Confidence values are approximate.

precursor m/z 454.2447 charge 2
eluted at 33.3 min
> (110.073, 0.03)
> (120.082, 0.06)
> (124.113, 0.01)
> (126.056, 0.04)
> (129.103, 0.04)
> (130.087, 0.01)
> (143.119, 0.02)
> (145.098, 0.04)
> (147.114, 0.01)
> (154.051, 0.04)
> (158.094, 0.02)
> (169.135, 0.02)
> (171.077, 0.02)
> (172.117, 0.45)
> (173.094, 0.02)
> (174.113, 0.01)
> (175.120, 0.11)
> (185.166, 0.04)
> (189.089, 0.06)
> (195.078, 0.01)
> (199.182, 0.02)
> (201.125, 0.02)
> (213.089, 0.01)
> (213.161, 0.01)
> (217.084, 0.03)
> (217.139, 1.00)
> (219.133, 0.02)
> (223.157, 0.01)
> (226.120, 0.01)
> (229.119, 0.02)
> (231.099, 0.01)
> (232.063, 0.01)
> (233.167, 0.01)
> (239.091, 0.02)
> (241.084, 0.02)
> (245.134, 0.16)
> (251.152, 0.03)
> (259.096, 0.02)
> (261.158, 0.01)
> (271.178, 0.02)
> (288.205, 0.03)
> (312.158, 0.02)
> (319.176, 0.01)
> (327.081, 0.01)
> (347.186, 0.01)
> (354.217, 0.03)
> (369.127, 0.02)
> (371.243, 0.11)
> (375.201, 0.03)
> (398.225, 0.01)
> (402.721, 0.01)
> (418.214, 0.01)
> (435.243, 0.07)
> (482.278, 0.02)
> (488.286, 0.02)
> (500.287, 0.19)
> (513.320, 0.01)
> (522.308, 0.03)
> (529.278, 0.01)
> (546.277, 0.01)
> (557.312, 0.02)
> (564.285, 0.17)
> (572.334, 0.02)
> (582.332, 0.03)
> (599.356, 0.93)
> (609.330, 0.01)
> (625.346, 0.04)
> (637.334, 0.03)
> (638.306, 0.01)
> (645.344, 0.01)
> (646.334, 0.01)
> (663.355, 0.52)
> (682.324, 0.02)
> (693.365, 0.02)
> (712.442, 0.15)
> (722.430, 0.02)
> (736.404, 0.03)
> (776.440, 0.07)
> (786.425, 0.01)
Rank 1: MIVEM(ox)LR
How sure: 99%
Modified residues: oxidation on M5 | Formula: C38H70N10O11S2 | Theoretical neutral mass: 906.4667 Da | Error: +9.0 ppm | Share of listed intensity explained: 69% | Cleavages seen: 6 of 6 | Neutral mass: 906.475 Da
Identified fragments: y1-NH3 (158.09); y1 (175.12); internal IV-CO (185.17); internal VE-CO (201.13); internal IV (213.16); a2 (217.14); internal VE (229.12); b2 (245.13); y2-NH3 (271.18); y2 (288.21); y3-CH4SO (371.24); y3-NH3 (418.21); y3 (435.24); y4-CH4SO (500.29); y4-H2O (546.28); y4 (564.29); y5-CH4SO (599.36); y5-H2O (645.34); y5-NH3 (646.33); y5 (663.36); y6-CH4SO (712.44); y6 (776.44)

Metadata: Sample source (organism): Homo sapiens. Digested with trypsin. MS/MS fragmentation: HCD.